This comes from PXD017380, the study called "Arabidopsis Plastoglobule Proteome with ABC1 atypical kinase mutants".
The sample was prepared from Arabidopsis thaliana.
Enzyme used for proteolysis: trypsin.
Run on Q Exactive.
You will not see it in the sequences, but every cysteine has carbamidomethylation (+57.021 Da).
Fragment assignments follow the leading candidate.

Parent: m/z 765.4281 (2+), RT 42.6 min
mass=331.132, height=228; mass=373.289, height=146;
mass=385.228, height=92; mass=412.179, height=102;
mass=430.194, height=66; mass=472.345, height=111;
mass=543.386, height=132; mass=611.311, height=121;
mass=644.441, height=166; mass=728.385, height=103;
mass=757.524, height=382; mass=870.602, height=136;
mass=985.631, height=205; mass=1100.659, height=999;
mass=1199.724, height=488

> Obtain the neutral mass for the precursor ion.
1528.842 Da, which is the difference m/z − 1.00728 multiplied by 2.

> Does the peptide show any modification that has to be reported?
No reportable modification.

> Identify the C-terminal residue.
K, lysine.

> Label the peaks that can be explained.
472.35 → y4+
543.39 → y5+ +A
644.44 → y6+ +T
757.52 → y7+ +L
870.60 → y8+ +I
985.63 → y9+ +D
1100.66 → y10+ +D
1199.72 → y11+ +V
430.19 → b5+
412.18 → b5-H2O+

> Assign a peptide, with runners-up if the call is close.
GGSEVDDILTAVIIK - 99%

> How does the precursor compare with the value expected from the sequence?
The m/z calculates to 765.4247, so the error is +4.4 ppm.

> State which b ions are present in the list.
b5.